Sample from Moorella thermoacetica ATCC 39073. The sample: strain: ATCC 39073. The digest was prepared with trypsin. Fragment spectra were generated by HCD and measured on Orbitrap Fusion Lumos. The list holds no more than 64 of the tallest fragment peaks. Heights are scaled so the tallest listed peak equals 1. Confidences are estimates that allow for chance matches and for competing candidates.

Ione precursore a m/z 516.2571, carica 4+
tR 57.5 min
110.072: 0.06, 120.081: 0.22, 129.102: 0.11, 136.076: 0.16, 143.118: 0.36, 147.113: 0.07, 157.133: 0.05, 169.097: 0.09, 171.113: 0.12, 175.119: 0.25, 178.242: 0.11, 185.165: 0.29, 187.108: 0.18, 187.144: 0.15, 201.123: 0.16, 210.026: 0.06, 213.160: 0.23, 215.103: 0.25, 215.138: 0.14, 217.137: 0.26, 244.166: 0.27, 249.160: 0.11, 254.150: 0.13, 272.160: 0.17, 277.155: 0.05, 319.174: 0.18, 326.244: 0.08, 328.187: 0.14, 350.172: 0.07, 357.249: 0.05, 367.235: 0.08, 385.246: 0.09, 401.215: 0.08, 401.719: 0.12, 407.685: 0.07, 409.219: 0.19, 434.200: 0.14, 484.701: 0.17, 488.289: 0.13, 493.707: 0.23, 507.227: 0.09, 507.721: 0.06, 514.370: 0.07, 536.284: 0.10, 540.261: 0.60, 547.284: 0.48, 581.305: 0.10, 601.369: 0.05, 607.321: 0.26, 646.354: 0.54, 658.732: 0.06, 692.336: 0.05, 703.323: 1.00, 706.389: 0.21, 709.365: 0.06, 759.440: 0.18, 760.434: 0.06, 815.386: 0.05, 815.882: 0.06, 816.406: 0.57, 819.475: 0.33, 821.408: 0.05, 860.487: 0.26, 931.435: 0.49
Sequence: MIGLQTDKDGFFQEAHPK (tentative, 60%); else another sequence or form (tentative, 40%)
Neutral mass: 2060.999 Da
Annotated peaks:
110.072: 0.06 <immonium H>, 120.081: 0.22 <immonium F>, 129.102: 0.11 <y1-H2O>, 136.076: 0.16 <n/a>, 143.118: 0.36 <n/a>, 147.113: 0.07 <y1>, 157.133: 0.05 <n/a>, 169.097: 0.09 <n/a>, 171.113: 0.12 <n/a>, 175.119: 0.25 <n/a>, 178.242: 0.11 <n/a>, 185.165: 0.29 <n/a>, 187.108: 0.18 <n/a>, 187.144: 0.15 <n/a>, 201.123: 0.16 <n/a>, 210.026: 0.06 <n/a>, 213.160: 0.23 <n/a>, 215.103: 0.25 <n/a>, 215.138: 0.14 <n/a>, 217.137: 0.26 <a2>, 244.166: 0.27 <y2>, 249.160: 0.11 <n/a>, 254.150: 0.13 <n/a>, 272.160: 0.17 <n/a>, 277.155: 0.05 <n/a>, 319.174: 0.18 <n/a>, 326.244: 0.08 <n/a>, 328.187: 0.14 <n/a>, 350.172: 0.07 <n/a>, 357.249: 0.05 <n/a>, 367.235: 0.08 <n/a>, 385.246: 0.09 <n/a>, 401.215: 0.08 <n/a>, 401.719: 0.12 <n/a>, 407.685: 0.07 <n/a>, 409.219: 0.19 <n/a>, 434.200: 0.14 <n/a>, 484.701: 0.17 <n/a>, 488.289: 0.13 <n/a>, 493.707: 0.23 <n/a>, 507.227: 0.09 <n/a>, 507.721: 0.06 <n/a>, 514.370: 0.07 <n/a>, 536.284: 0.10 <n/a>, 540.261: 0.60 <n/a>, 547.284: 0.48 <n/a>, 581.305: 0.10 <y5>, 601.369: 0.05 <n/a>, 607.321: 0.26 <n/a>, 646.354: 0.54 <n/a>, 658.732: 0.06 <n/a>, 692.336: 0.05 <y6-NH3>, 703.323: 1.00 <n/a>, 706.389: 0.21 <n/a>, 709.365: 0.06 <y6>, 759.440: 0.18 <n/a>, 760.434: 0.06 <n/a>, 815.386: 0.05 <y14-H2O++>, 815.882: 0.06 <y14-NH3++>, 816.406: 0.57 <n/a>, 819.475: 0.33 <n/a>, 821.408: 0.05 <n/a>, 860.487: 0.26 <n/a>, 931.435: 0.49 <n/a>
Another precursor seems to contribute: VDIYMAYR (2+, m/z 515.75): y1 175.12, b2 215.10, b3 328.19, y3 409.22, y4 540.26, y5 703.32, y6 816.41, y7 931.44